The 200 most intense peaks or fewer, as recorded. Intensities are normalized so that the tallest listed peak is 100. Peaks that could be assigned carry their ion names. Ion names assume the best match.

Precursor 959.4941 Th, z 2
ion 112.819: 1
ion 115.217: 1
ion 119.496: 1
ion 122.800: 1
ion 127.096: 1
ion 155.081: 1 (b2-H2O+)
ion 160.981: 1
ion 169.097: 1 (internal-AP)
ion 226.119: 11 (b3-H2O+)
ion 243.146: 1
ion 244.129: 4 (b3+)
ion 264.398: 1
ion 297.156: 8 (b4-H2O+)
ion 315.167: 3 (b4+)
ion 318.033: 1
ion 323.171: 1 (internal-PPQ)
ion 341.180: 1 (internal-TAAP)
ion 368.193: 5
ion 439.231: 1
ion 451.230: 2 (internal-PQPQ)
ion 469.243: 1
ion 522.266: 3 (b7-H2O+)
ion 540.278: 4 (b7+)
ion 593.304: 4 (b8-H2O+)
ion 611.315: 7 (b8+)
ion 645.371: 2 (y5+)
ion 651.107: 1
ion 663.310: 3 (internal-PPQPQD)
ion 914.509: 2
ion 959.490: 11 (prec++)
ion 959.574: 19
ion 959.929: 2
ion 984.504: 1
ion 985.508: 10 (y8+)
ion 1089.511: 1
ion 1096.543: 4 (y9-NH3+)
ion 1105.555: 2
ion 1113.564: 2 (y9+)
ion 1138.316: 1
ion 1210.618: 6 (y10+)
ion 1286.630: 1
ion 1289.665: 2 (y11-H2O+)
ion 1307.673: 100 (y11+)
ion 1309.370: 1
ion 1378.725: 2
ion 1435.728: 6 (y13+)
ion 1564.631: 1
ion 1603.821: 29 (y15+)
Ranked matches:
1) ATAAPAGAPPQPQDLEFTK(+8) (0.99)
Modifications: a heavy SILAC label on K19
Chemical formula: C79[13C]6H132N20[15N]2O28
Theoretical neutral mass: 1916.9723 Da
Precursor error: +0.7 ppm
Matched intensity: 82%
Bonds covered: 9 of 18
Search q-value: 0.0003
Observed mass: 1916.974 Da

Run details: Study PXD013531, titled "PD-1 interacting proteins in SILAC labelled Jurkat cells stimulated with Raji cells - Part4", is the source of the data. Taxon: Homo sapiens. Sample conditions: strain: Jurkat T cells with heavy-labelled Raji B cells; material: PD-1-OST affinity-purified complexes from cell lysate; extract: Strep-Tactin affinity purification. Protease used: trypsin. Instrument used: Orbitrap Fusion Lumos. Note that fragments of known charge are reported as if singly charged.